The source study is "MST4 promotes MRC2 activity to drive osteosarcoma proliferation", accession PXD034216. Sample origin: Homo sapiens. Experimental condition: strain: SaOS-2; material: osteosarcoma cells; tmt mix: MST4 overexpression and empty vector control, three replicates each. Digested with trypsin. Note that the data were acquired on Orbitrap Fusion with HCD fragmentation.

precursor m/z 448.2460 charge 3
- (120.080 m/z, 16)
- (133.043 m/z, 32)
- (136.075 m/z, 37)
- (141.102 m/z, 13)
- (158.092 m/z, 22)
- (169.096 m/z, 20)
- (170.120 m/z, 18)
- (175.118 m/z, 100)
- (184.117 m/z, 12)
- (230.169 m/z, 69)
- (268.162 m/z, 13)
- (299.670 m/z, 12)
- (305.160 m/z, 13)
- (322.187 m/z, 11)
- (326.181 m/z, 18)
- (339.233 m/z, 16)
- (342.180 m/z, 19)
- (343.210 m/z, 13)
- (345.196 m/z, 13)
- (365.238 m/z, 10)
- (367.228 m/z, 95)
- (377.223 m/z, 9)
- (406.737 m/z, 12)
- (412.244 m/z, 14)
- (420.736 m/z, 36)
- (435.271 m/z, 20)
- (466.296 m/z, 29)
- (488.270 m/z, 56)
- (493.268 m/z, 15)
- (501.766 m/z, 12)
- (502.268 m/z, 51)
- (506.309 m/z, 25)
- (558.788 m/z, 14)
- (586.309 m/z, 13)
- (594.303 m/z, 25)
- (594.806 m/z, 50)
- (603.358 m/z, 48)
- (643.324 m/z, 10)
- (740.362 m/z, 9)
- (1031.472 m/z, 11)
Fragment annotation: y1+ 175.118, y2+ 322.187, y3+ 435.271, y4+ 506.309, y5+ 603.358, b1+ 367.228, b1++ 184.117, b2+ 466.296, b4+ 740.362, y1-NH3+ 158.092, y2-NH3+ 305.160, b7-H2O++ 502.268, a1+ 339.233, PA-CO internal 141.102, PA internal 169.096, imm(F) 120.080, imm(C(cam)) 133.043, cleaved tag 230.169
Top hit: (tmt)-HVC(cam)NPAIFR [high, 99%]
Modified residues: a TMT 6/10/11-plex tag on the N-terminus and carbamidomethylation on C3
Elemental formula: C57[13C]4H96N17[15N]O14S
Calculated mass: 1341.7179 Da
Cleavages seen: 7 of 8
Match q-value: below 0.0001
Source protein: Ethanolamine kinase 1 (ETNK1, Q9HBU6)
Position in protein: 220-228